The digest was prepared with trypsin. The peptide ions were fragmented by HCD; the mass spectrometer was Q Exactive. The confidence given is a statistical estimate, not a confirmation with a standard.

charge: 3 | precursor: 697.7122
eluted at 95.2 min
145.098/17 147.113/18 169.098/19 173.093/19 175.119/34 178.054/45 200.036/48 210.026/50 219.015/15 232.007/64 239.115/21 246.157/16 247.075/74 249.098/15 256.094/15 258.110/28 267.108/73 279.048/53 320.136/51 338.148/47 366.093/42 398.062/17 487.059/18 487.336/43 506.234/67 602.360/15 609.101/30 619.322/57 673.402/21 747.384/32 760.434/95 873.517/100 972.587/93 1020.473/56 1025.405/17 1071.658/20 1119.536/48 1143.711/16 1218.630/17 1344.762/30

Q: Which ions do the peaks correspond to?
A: y1 175.119 | y2 246.157 | y4 487.336 | y5 602.360 | y6 673.402 | y7 760.434 | y8 873.517 | y9 972.587 | y10 1071.658 | y13 1344.762 | b2 267.108 | b3 338.148 | b5 506.234 | b6 619.322 | b7 747.384 | b10 1020.473 | b11 1119.536 | b12 1218.630 | b2-H2O 249.098 | b3-H2O 320.136 | a2 239.115 | int AP 169.098

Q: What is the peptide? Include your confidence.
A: HEAPALQN[Deamidated]SAVVLSADKLAR, very likely, 95%

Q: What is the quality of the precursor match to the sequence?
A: The mass error is +1.3 ppm, as the calculated m/z is 697.7113.

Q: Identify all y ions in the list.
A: y1, y2, y4, y5, y6, y7, y8, y9, y10 and y13.

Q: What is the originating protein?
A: Uncharacterized protein (LtaPh_1708400, A0A640KF08, Leishmania tarentolae), residues 682 to 701.

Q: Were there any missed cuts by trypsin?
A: Cleavage was missed after K17, for a total of 1.